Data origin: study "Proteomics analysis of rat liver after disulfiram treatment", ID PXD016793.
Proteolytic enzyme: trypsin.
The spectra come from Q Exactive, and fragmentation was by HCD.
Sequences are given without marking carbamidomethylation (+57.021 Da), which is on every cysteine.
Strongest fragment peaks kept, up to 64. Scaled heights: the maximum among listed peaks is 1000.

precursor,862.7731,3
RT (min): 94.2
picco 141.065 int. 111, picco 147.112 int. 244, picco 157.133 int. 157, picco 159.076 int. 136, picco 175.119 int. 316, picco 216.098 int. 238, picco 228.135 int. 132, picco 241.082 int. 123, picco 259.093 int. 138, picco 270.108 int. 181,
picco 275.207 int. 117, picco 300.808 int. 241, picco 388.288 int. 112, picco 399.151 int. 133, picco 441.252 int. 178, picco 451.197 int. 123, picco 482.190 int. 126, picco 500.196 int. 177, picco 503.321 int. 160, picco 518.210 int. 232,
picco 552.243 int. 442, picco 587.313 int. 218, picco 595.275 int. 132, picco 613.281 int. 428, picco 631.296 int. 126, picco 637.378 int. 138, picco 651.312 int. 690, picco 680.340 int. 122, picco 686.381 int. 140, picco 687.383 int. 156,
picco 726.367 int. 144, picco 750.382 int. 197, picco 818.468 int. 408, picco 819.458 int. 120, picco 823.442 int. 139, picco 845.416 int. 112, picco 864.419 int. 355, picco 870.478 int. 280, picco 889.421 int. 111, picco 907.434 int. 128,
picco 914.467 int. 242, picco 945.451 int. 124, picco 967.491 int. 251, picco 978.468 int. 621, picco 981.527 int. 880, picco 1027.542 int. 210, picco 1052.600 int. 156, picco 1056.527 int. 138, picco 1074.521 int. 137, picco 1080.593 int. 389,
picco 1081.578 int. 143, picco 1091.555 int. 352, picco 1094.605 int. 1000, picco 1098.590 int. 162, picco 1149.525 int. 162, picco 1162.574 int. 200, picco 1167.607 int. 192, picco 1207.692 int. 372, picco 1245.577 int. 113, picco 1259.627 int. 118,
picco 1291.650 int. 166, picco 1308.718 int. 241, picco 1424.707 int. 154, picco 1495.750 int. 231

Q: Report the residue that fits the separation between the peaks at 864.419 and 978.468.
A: A gap of 114.049 fits asparagine (N), residue mass 114.043.

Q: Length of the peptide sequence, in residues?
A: Peptide length = 24 residues.

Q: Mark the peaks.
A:
y1+ +R 175.119
y3+ +M[+15.9949]E 451.197
y4+ +T 552.243
y5+ +V 651.312
y6+ +V 750.382
y7+ +N 864.419
y8+ +N 978.468
y9+ +L 1091.555
y10+ +A 1162.574
y11+ +E 1291.650
b2+ +LN 228.135
b4+ +GR 441.252
b6+ +PV 637.378
b8+ +GE 823.442
b10+ +GS 967.491
b11+ +L 1080.593
b12+ +S 1167.607
b14+ +QE 1424.707
b15+ +A 1495.750
y5-CH4SO+ 587.313
y6-CH4SO+ 686.381
y8-CH4SO+ 914.467
y9-NH3+ 1074.521
y10-CH4SO+ 1098.590
y15-NH3++ 845.416

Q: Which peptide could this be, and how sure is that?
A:
1. LNGRPVGEGSLSQEALNNVVTM[+15.9949]ER, almost certain, 99%

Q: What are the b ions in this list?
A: b2, b4, b6, b8, b10, b11, b12, b14 and b15.

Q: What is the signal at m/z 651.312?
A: m/z 651.312 represents y5+, namely the last 5 residues (VTMER), charge 1+.